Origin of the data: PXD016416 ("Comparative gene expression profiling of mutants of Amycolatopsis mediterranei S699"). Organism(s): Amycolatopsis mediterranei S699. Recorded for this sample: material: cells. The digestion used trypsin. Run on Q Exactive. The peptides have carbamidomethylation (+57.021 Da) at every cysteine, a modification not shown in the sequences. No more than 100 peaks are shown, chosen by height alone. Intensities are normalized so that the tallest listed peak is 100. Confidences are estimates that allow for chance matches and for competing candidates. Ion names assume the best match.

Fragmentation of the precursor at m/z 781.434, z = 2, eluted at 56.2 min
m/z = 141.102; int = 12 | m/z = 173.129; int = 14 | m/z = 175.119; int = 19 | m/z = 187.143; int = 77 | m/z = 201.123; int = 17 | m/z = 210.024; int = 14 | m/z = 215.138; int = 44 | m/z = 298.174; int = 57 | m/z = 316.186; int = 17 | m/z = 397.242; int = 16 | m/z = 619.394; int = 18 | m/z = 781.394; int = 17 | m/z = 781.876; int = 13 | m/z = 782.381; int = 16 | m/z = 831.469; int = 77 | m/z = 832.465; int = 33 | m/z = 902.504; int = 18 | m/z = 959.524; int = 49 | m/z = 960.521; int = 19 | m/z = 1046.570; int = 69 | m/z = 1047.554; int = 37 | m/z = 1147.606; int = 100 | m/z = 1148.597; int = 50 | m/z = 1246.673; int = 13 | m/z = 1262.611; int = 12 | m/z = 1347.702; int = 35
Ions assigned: 175.119 = y(1) +R, 619.394 = y(5), 831.469 = y(7) +PD, 902.504 = y(8) +A, 959.524 = y(9) +G, 1046.570 = y(10) +S, 1147.606 = y(11) +T, 1246.673 = y(12) +V, 1347.702 = y(13) +T, 215.138 = b(2) +TI, 316.186 = b(3) +T, 298.174 = b(3)-H2O, 397.242 = b(4)-H2O, 187.143 = a(2), 173.129 = TV-CO internal, 201.123 = TV internal, 832.465 = y(7)+i, 960.521 = y(9)+i
Peptide candidates:
#1 TITVTSGAPDAFLLR (99%)
Mods: none
Chemical formula: C70H116N18O22
Monoisotopic mass: 1560.8512 Da
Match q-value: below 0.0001
Protein: Dipeptide/oligopeptide ABC transporter periplasmic protein (RAM_17610, A0A9R0NWP2)
Position in protein: 149-163
Taxon: Amycolatopsis mediterranei
Order not fixed by the main ion series: T1-I2, P9-D10, A11-L14